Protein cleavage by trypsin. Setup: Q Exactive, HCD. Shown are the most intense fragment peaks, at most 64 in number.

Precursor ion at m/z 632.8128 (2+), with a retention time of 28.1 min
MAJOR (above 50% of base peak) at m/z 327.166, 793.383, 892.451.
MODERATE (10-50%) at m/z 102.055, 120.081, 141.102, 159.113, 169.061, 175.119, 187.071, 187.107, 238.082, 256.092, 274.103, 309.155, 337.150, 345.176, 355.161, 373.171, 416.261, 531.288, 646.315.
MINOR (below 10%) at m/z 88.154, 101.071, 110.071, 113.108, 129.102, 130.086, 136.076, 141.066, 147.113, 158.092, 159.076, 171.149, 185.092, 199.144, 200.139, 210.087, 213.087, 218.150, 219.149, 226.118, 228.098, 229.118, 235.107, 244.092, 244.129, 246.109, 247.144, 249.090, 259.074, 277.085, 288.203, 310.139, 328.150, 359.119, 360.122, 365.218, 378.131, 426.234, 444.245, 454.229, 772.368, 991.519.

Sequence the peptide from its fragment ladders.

Neutral mass 1263.611 Da (precursor m/z 632.8128, 2+).

y ladder, read from the C-terminal end, beginning with water plus a proton (19.018):
y1 175.119: +156.101 = R
y2 288.203: +113.084 = L/I
y3 416.261: +128.058 = Q
y4 531.288: +115.027 = D
y5 646.315: +115.027 = D
y6 793.383: +147.068 = F
y7 892.451: +99.068 = V
y8 991.519: +99.068 = V
The last y ion falls 273.10 short of MH+, which corresponds to a gap (could be C(+57.02) + L/I, or S + W, in either order)

Here is the b series, read from the N-terminus and starting from a proton (1.007):
b 187.071: +186.064 = a gap (could be W, or A + D, or E + G, in either order)
b 274.103: +87.032 = S
b 373.171: +99.068 = V

These steps get as far as <186.064>SVVFDDQLR, leaving the gaps open. L stands for leucine or isoleucine, which have the same mass.

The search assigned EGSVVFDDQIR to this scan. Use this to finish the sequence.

- EG: calculated 186.064, observed 186.064
The peptide's calculated mass is 1263.610 Da.

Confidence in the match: very strong
Peak labels: 175.12 y1, 288.20 y2, 416.26 y3, 531.29 y4, 646.32 y5, 793.38 y6, 892.45 y7, 991.52 y8, 187.07 b2, 274.10 b3, 373.17 b4, 158.09 y1-NH3, 169.06 b2-H2O, 256.09 b3-H2O, 355.16 b4-H2O, 454.23 b5-H2O, 102.06 a1, 159.08 a2, 246.11 a3, 345.18 a4, 159.11 internal SV-CO, 171.15 internal VV-CO, 187.11 internal SV, 199.14 internal VV, 219.15 internal VF-CO, 226.12 internal GSV-H2O, 244.09 internal DQ, 244.13 internal GSV, 247.14 internal VF, 359.12 internal DDQ, 378.13 internal FDD, 101.07 Q immonium, 120.08 F immonium